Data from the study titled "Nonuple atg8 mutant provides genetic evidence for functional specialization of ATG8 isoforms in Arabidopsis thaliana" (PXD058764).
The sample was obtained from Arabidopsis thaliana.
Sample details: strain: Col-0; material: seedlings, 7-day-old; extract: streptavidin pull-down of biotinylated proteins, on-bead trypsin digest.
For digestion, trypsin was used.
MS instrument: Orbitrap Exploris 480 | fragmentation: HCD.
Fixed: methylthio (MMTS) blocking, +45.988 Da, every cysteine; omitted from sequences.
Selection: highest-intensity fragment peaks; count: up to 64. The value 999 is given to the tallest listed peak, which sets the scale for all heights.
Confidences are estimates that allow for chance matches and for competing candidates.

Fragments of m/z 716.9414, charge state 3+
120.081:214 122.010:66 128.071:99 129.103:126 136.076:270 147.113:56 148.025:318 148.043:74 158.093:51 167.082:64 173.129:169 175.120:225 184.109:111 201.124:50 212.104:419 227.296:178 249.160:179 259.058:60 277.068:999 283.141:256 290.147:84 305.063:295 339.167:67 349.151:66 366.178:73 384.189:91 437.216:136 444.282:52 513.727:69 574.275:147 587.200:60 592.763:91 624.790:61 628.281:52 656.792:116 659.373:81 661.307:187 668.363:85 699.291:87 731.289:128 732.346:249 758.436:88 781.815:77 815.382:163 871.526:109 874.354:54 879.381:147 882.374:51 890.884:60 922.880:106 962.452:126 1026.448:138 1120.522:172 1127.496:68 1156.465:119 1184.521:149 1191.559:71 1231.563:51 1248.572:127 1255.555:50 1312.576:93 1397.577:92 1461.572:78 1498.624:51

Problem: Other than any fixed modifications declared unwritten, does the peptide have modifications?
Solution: Yes, it has an acetaldehyde adduct on the N-terminus and oxidation on M13.

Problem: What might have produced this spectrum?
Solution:
- (+26.02)-ECPNATCGAGTFM(+15.99)ASHFDR 0.90

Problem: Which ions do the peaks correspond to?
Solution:
120.081 immonium F
128.071 a1
158.093 y1-NH3
175.120 y1
184.109 int. PN-CO
212.104 int. PN
277.068 a2
283.141 int. PNA
290.147 y2
305.063 b2
384.189 int. PNAT
437.216 y3
513.727 y8++
574.275 y4
587.200 b5
592.763 y10++
624.790 y12-CH4SO++
628.281 y11++
656.792 y12++
661.307 y5
699.291 y13-CH4SO++
731.289 y13++
732.346 y6
781.815 y14++
815.382 y7-CH4SO
874.354 y16++
879.381 y7
890.884 y17-CH4SO++
922.880 y17++
962.452 y8-CH4SO
1026.448 y8
1120.522 y10-CH4SO
1127.496 y9
1184.521 y10
1191.559 y11-CH4SO
1248.572 y12-CH4SO
1255.555 y11
1312.576 y12
1397.577 y13-CH4SO
1461.572 y13
1498.624 y14-CH4SO